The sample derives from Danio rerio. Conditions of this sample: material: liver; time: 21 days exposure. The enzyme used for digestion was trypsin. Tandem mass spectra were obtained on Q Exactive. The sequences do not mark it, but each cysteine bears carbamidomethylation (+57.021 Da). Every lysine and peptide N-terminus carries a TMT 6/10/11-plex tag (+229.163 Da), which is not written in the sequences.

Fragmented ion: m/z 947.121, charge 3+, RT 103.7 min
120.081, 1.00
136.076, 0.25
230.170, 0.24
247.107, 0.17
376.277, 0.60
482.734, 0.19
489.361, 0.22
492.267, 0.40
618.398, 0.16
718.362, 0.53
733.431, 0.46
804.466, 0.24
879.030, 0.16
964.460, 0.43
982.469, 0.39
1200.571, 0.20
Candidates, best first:
  DFPEYTFAIADEEDYADELK (prob. 90%)
Chemical formula: C124[13C]8H189N23[15N]2O44
Calculated monoisotopic mass: 2838.3529 Da
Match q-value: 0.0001
Observed mass: 2838.341 Da
Marked peaks: 376.28 -> y1+ +K | 489.36 -> y2+ +L | 618.40 -> y3+ +E | 733.43 -> y4+ +D | 804.47 -> y5+ +A | 492.27 -> b2+ +DF | 718.36 -> b4+ +PE | 982.47 -> b6+ +YT | 1200.57 -> b8+ +FA | 964.46 -> b6-H2O+ | 120.08 -> Imm-F | 136.08 -> Imm-Y | 230.17 -> intact tag